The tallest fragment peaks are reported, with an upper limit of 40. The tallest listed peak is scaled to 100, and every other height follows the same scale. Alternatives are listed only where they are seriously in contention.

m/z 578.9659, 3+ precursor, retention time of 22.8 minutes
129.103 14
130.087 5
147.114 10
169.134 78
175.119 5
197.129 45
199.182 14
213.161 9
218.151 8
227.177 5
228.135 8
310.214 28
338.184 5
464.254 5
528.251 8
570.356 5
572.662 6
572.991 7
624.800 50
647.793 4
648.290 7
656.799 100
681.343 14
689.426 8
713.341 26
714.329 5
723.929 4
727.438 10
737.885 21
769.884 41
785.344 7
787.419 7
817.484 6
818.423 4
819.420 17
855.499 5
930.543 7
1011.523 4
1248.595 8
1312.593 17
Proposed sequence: PVLLPESERADYM(ox)AK
How sure: very strong
Modifications: oxidation on M13
Monoisotopic mass: 1733.8658 Da
Precursor mass error: +5.8 ppm
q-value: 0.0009
Taxon: Acididesulfobacillus acetoxydans
Assigned peaks: 147.114 -> y(1)+, 218.151 -> y(2)+, 528.251 -> y(4)+, 1312.593 -> y(11)+, 656.799 -> y(11)++, 713.341 -> y(12)++, 769.884 -> y(13)++, 819.420 -> y(14)++, 197.129 -> b(2)+, 310.214 -> b(3)+, 129.103 -> y(1)-H2O+, 130.087 -> y(1)-NH3+, 464.254 -> y(4)-CH4SO+, 1248.595 -> y(11)-CH4SO+, 624.800 -> y(11)-CH4SO++, 647.793 -> y(11)-H2O++, 648.290 -> y(11)-NH3++, 681.343 -> y(12)-CH4SO++, 737.885 -> y(13)-CH4SO++, 787.419 -> y(14)-CH4SO++, 169.134 -> a(2)+, 199.182 -> internal-LL-CO, 213.161 -> internal-VL, 227.177 -> internal-LL

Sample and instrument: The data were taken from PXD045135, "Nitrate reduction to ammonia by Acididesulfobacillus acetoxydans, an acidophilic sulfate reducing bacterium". organism=Acididesulfobacillus acetoxydans. Sample conditions: strain: DSM 29876; material: cells; medium: anoxic basal medium with glycerol and yeast extract; time: mid-exponential phase; treatment: sulfate as electron acceptor (20 mM sulfate). Protease used: trypsin. Spectra were recorded on Orbitrap Exploris 480 using HCD fragmentation.